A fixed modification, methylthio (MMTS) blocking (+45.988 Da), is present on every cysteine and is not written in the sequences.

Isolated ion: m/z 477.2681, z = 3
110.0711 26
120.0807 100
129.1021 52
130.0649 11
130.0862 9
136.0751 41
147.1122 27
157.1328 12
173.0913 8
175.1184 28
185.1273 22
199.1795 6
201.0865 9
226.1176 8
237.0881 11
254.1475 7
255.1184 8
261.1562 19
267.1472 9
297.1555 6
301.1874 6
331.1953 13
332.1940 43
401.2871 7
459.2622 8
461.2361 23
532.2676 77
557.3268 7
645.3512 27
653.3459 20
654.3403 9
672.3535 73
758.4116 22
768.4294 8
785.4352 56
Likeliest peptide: KSVLEDIIAEANK
Confidence: confident, 99%
Calculated monoisotopic mass: 1428.7824 Da | Cleavages seen: 8 of 12 | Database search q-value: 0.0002 | Organism: Saccharomyces cerevisiae
Assigned peaks: 129.1021 y1-H2O, 130.0862 y1-NH3, 147.1122 y1, 157.1328 IA-CO internal, 173.0913 AE-CO internal, 185.1273 IA internal, 201.0865 AE internal, 261.1562 y2, 332.1940 y3, 461.2361 y4, 532.2676 y5, 557.3268 b5, 645.3512 y6, 654.3403 b6-H2O, 672.3535 b6, 785.4352 b7

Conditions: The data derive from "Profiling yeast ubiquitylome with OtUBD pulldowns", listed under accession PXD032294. The material is from Saccharomyces cerevisiae. The sample: material: whole cell lysate, affinity pulldown eluate; medium: YPD; time: mid-exponential phase. Digestion was done with trypsin. Acquisition instrument: Q Exactive.